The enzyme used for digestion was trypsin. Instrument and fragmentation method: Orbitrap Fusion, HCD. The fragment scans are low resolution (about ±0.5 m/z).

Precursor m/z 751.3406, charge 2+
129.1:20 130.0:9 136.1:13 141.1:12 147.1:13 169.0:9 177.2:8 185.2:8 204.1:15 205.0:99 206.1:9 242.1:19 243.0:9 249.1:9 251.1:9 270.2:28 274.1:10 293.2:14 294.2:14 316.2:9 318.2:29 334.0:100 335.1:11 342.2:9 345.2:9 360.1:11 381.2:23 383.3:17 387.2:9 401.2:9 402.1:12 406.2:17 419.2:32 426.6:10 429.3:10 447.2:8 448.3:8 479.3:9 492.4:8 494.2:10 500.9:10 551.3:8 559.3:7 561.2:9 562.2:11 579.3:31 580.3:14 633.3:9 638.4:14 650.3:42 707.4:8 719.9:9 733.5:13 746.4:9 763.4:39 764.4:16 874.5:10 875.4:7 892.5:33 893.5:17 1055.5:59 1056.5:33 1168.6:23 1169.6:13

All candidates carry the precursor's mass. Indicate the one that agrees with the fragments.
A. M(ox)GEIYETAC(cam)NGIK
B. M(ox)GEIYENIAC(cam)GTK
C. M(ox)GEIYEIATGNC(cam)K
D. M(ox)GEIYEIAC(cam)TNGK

Answer: D (M(ox)GEIYEIAC(cam)TNGK). b and y ions with a match: 8 for A, 8 for B, 10 for C and 13 for D.

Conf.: 0.99
Assignments: {"b3": 334.0, "b2": 205.0, "y9": 1055.5, "y6": 650.3, "y7": 763.4, "y9 iso1": 1056.5, "y8": 892.5, "y4": 419.2, "y5": 579.3, "y3": 318.2, "y10": 1168.6, "y1-H2O": 129.1, "y8 iso1": 893.5, "y7 iso1": 764.4, "y2": 204.1, "y5 iso1": 580.3, "y1": 147.1, "Y immonium": 136.1, "y10 iso1": 1169.6, "y5-NH3": 562.2, "y5-H2O": 561.2, "y4-H2O": 401.2, "b3-H2O": 316.2, "y7-NH3": 746.4, "b4": 447.2}